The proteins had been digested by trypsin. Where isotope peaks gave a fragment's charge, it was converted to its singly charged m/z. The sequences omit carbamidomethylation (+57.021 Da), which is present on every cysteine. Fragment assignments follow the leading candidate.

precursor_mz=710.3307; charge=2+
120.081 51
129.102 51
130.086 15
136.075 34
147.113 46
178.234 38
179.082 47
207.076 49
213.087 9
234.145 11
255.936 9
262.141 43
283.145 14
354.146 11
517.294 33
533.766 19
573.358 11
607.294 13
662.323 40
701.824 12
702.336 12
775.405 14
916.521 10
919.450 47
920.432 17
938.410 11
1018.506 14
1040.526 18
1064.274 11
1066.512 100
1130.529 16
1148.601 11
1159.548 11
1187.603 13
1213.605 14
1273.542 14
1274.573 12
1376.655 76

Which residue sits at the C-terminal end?
Lysine, K.

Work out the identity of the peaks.
147.11 is y1, 262.14 is y2, 919.45 is y8, 1066.51 is y9, 533.77 is y9++, 1213.61 is y10, 607.29 is y10++, 207.08 is b1, 354.15 is b2, 1273.54 is b10, 129.10 is y1-H2O, 130.09 is y1-NH3, 179.08 is a1, 701.82 is parent-NH3++, 120.08 is imm. F, 136.08 is imm. Y

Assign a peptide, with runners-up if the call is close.
[Carbamyl]-YFFGDRESIDK
Probability correct: 0.90
Also possible: none

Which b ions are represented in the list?
b1, b2 and b10.

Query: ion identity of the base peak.
The signal at m/z 1066.512 corresponds to y9, namely the last 9 residues (FGDRESIDK), charge 1+.